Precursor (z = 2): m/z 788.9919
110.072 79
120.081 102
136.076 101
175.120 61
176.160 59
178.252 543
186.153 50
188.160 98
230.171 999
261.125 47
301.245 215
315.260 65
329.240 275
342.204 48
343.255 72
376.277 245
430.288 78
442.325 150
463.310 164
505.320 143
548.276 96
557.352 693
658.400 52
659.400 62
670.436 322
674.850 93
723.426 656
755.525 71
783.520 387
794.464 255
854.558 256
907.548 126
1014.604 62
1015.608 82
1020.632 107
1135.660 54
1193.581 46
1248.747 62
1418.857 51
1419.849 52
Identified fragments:
136.076  imm(Y)
230.171  tag ion
261.125  internal-PY
301.245  a(1)
329.240  b(1)
342.204  internal-IDL
376.277  y(1)
442.325  b(2)
463.310  y(2)
557.352  b(3)
670.436  b(4)
723.426  y(4)
755.525  a(5)
783.520  b(5)
794.464  y(5)
854.558  b(6)
907.548  y(6)
1020.632  y(7)
1135.660  y(8)
1248.747  y(9)
Peptide matches:
  (tmt)-VIDLLAPYSK(tmt)	very strong
Mass error: +3.2 ppm; Protein match: ATP synthase subunit beta (atpD, B8FZ34); Residues: 135-144; Neutral mass: 1575.969 Da; Order not shown by the fragments: P7-Y8

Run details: Sampled organism(s): Desulfitobacterium hafniense DCB-2. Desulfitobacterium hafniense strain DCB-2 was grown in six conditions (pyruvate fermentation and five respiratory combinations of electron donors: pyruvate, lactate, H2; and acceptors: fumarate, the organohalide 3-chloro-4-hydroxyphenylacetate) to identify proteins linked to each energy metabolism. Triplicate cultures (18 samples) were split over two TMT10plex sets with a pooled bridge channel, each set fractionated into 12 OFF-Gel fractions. The sample: strain: DCB-2; material: cells; extract: OFF-Gel peptide fraction; fraction: 01. Cleavage enzyme: trypsin. Fragmentation: HCD; instrument: Orbitrap Fusion Lumos.